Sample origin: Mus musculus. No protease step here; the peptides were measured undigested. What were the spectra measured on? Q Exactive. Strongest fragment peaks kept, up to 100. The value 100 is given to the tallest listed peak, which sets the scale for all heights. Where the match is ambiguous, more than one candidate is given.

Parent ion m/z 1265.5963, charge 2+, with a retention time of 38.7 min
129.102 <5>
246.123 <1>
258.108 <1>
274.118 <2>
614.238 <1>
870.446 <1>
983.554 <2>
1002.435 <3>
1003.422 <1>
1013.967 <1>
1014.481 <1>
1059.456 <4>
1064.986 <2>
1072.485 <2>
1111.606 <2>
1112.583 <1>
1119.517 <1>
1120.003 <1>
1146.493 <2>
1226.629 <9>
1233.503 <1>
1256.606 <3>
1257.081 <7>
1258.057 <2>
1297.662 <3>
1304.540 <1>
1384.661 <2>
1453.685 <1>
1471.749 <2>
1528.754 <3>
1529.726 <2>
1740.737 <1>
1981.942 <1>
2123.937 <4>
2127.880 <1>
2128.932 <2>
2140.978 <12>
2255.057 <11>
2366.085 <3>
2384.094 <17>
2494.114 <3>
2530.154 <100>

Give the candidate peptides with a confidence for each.
SWKPRSQLQDASSGPGTNEDLEQ
Assignment confidence: near certain

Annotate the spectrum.
2384.09 b22, 2255.06 b21, 1226.63 b10, 1257.08 prec-NH3 2+, 1059.46 y10, 2123.94 b20-H2O, 1002.44 y9, 2366.09 b22-H2O, 1297.66 b11, 1256.61 prec-H2O 2+, 1528.75 b14, 1111.61 b9, 2128.93 y20, 1146.49 y11, 1471.75 b13, 983.55 b8, 1064.99 y20 2+, 274.12 b2, 1013.97 b19 2+, 1119.52 b21-NH3 2+, 1304.54 y13, 246.12 a2, 258.11 y2-H2O, 870.45 b7, 614.24 int PGTNED, 1233.50 y12